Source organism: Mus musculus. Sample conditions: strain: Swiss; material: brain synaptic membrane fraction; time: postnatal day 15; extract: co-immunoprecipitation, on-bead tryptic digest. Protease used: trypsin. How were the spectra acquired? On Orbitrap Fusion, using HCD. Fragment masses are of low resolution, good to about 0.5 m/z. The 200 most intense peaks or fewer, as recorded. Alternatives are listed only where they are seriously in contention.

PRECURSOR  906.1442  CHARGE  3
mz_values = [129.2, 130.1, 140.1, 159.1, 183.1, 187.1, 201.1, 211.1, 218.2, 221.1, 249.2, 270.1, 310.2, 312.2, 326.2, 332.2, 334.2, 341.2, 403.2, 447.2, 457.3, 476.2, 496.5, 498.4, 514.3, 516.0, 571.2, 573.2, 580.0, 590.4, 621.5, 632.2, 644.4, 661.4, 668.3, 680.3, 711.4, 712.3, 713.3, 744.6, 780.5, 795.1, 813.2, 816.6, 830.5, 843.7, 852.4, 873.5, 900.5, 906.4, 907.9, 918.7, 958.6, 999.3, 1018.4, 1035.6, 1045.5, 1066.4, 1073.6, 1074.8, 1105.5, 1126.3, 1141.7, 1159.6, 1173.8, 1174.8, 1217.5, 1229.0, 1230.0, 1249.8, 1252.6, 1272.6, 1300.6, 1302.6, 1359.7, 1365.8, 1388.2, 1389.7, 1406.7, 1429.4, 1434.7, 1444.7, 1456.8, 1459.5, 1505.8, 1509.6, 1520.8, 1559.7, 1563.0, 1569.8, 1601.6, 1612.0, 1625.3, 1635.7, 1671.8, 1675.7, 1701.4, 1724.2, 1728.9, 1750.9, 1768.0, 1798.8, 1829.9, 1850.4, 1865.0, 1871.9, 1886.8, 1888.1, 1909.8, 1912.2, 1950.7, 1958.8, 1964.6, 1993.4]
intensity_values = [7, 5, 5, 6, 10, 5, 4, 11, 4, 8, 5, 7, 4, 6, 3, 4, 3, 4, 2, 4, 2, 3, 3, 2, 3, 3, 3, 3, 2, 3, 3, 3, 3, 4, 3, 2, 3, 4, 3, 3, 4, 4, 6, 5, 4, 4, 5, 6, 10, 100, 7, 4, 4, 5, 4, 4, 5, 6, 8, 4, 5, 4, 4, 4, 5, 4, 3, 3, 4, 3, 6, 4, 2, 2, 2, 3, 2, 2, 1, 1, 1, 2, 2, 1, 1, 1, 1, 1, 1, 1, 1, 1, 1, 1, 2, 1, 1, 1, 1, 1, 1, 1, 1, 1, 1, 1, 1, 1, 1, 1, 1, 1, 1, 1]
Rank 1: LRDISQEMEGLSQALSQKELEIAK
Assignment confidence: 0.99
PTMs: none; Error: -0.2 ppm; Explained intensity: 18%; Cleavages seen: 14 of 23; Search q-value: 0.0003; Source protein: Golgb1 protein (Golgb1, B2RWW2); Location: 855-878; Order not shown by the fragments: D3-I4, Q6-G10, K18-E19, L20-I22, A23-K24
Assigned peaks: 218.2 [y(2)], 573.2 [y(5)], 830.5 [y(7)], 958.6 [y(8)], 1045.5 [y(9)], 580.0 [y(10)++], 1444.7 [y(13)], 1066.4 [y(19)++], 711.4 [y(19)+++], 816.6 [y(22)+++], 1302.6 [y(23)++], 270.1 [b(2)], 498.4 [b(4)], 1159.6 [b(10)], 1272.6 [b(11)], 1359.7 [b(12)], 680.3 [b(12)++], 744.6 [b(13)++], 1671.8 [b(15)], 1886.8 [b(17)], 129.2 [y(1)-H2O], 900.5 [precursor-H2O+++]